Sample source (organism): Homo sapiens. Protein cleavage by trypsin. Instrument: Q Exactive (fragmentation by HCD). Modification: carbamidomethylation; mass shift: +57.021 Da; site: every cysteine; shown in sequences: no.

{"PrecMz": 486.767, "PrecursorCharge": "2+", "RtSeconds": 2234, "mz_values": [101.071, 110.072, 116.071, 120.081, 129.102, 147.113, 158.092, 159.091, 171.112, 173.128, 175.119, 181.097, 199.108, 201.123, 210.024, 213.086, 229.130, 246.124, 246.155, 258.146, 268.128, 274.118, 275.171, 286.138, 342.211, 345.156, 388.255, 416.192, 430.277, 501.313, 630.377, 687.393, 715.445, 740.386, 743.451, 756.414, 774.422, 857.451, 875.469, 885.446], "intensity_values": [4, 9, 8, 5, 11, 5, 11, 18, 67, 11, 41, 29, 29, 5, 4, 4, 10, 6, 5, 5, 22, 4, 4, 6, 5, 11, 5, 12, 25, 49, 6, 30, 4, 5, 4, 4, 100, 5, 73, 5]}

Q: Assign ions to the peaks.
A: y1 = 175.12, y2 = 246.16, y4 = 430.28, y5 = 501.31, y6 = 687.39, y7 = 774.42, y8 = 875.47, b2 = 199.11, b3 = 286.14, y1-NH3 = 158.09, y2-NH3 = 229.13, y3-NH3 = 342.21, y7-H2O = 756.41, b2-H2O = 181.10, b3-H2O = 268.13, a2 = 171.11, a3 = 258.15, internal-SW-CO = 246.12, internal-SW = 274.12, internal-SWA = 345.16, internal-SWAA = 416.19, imm. W = 159.09

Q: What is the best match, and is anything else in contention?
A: PTSWAAIAR
Assignment confidence: confident, 99%

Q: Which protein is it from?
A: YTH domain-containing family protein 3 (YTHDF3, Q7Z739), residues 235 to 243.